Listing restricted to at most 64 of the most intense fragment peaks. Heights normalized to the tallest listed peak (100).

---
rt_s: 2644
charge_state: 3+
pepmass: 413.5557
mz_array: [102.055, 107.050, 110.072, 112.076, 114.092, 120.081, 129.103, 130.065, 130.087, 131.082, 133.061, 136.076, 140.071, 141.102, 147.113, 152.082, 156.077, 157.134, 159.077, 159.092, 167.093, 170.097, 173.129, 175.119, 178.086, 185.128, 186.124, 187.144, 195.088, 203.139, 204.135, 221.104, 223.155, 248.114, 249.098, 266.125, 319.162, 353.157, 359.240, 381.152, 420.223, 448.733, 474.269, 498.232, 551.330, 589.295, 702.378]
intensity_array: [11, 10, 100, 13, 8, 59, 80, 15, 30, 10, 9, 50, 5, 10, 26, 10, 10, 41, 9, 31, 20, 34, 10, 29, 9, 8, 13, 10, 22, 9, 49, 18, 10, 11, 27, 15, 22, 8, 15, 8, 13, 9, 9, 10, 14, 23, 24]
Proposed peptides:
1) ALSAGHIDDALR: 0.99
Formula: C52H87N17O18 | Precursor error: +3.0 ppm | Explained intensity: 30% | Bond coverage: 8 of 11 | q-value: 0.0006 | From protein: Stress-induced-phosphoprotein 1 (STIP1, F7E1X2) | Location: 14-25 | Observed mass: 1237.645 Da | Stretches of unproven order: A1-L2, S3-A4, A10-L11
Fragment annotation: 110.072 H immonium, 157.134 a2, 175.119 y1, 185.128 b2, 266.125 internal AGH, 353.157 internal SAGH, 359.240 y3, 420.223 y7²⁺, 448.733 y8²⁺, 474.269 y4, 589.295 y5, 702.378 y6

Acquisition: This one is from Equus caballus. Conditions of this sample: material: synovial fluid; extract: ProteoMiner depleted. Peptides were produced with trypsin as the protease. The experiment used Q Exactive as its mass spectrometer.